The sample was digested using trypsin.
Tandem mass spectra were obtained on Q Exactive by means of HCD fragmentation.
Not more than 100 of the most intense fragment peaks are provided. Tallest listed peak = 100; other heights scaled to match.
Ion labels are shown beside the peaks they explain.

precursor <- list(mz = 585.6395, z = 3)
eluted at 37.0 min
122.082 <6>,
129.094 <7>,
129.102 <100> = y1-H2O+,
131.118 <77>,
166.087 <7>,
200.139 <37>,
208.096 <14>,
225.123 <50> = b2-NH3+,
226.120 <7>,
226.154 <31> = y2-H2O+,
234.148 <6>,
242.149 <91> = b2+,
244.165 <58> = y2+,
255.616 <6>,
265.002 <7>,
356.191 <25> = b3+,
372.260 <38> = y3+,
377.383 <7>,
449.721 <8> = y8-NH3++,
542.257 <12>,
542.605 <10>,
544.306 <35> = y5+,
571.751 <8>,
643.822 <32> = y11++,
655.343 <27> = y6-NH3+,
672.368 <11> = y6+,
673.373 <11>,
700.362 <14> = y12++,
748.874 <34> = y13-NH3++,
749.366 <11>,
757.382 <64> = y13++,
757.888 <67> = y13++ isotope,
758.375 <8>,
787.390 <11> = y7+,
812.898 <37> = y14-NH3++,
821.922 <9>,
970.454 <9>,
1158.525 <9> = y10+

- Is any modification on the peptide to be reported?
  Modifications to report: none.

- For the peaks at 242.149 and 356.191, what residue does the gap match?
  Taking the difference yields 114.042, in agreement with asparagine (N), residue mass 114.043.

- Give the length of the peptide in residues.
  It contains 15 residues.

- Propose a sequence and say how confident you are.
  LQNIKQDQDQGDKPK, confident, 99%

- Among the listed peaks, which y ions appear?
  y2, y3, y5, y6, y7, y10, y11, y12 and y13.